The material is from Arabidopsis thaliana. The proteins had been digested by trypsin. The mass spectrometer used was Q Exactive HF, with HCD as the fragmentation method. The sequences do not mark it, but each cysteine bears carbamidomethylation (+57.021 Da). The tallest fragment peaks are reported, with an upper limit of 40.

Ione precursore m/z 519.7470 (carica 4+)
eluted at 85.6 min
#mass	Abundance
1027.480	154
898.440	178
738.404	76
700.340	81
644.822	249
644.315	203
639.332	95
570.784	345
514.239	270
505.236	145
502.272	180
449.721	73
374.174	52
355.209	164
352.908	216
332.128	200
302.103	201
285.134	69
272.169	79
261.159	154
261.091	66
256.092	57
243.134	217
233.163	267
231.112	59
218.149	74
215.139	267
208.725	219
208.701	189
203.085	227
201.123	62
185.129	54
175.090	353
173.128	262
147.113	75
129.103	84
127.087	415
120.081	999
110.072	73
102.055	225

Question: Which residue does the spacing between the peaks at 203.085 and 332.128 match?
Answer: Delta = 129.043; match: glutamate (E) (residue mass 129.043).

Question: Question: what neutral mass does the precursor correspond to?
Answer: Using (m/z − 1.00728) × 4, the mass is 2074.959 Da.

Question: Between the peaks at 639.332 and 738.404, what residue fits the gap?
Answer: Gap of 99.072 observed, consistent with residue mass 99.068 for valine (V).

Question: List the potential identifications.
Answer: AMELAGSEFLECVHFHAK
Probability: 99%
Competing matches: none close

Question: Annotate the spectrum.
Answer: {"Imm-E": 102.055, "Imm-H": 110.072, "Imm-F": 120.081, "y1-H2O": 129.103, "y1": 147.113, "a2": 175.090, "int. LA": 185.129, "y2-NH3": 201.123, "b2": 203.085, "int. EL-CO": 215.139, "y2": 218.149, "int. FL-CO": 233.163, "int. EL": 243.134, "int. ME": 261.091, "int. FL": 261.159, "int. HF": 285.134, "b3": 332.128, "y3": 355.209, "int. MEL": 374.174, "y7^2": 449.721, "y4": 502.272, "y8-H2O^2": 505.236, "y8^2": 514.239, "y9^2": 570.784, "y5": 639.332, "y10^2": 644.315, "y10^2+i": 644.822, "y6": 738.404, "y7": 898.440, "y8": 1027.480}

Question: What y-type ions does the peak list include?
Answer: y1, y2, y3, y4, y5, y6, y7, y8, y9 and y10.

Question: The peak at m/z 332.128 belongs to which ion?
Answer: The peak at m/z 332.128 belongs to b3, i.e. the first 3 residues (AME), charge 1+.

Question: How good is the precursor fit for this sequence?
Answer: Theoretical m/z = 519.7474, thus error = -0.8 ppm.

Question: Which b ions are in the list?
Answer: b2 and b3.